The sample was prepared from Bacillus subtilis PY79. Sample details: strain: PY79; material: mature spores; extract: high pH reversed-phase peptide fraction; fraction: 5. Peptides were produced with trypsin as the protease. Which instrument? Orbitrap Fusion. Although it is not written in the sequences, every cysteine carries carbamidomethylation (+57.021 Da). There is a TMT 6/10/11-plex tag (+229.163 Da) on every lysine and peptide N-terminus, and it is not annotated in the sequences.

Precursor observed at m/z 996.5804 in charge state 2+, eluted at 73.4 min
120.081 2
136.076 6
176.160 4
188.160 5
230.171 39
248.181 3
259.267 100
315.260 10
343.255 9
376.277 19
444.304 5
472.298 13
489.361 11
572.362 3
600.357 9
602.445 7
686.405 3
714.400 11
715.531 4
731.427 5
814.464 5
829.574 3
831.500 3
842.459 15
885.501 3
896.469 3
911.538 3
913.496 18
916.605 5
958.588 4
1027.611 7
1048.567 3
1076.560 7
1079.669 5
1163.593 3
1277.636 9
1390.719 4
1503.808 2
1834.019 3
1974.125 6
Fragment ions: 376.28 y1+ +K, 489.36 y2+ +L, 602.45 y3+ +L, 715.53 y4+ +L, 829.57 y5+ +N, 916.61 y6+ +S, 1079.67 y7+ +Y, 343.26 b1+ +L, 472.30 b2+ +E, 600.36 b3+ +Q, 714.40 b4+ +N, 842.46 b5+ +Q, 913.50 b6+ +A, 1076.56 b7+ +Y, 1163.59 b8+ +S, 1277.64 b9+ +N, 1390.72 b10+ +L, 1503.81 b11+ +L, 896.47 b6-NH3+, 315.26 a1+, 444.30 a2+, 572.36 a3+, 686.41 a4+, 814.46 a5+, 885.50 a6+, 1048.57 a7+, 136.08 immonium Y, 230.17 tag ion
Best candidate: LEQNQAYSNLLLK, probability 99%
Mods: only the fixed ones; Molecular formula: C84[13C]8H152N20[15N]2O26; Calculated mass: 1991.1457 Da; Matched intensity: 61%; Cleavages seen: 12 of 12; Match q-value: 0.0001; Protein match: Probable ribosomal RNA small subunit methyltransferase B (rsmB, P94464); Protein's organism: Bacillus subtilis; Neutral mass: 1991.146 Da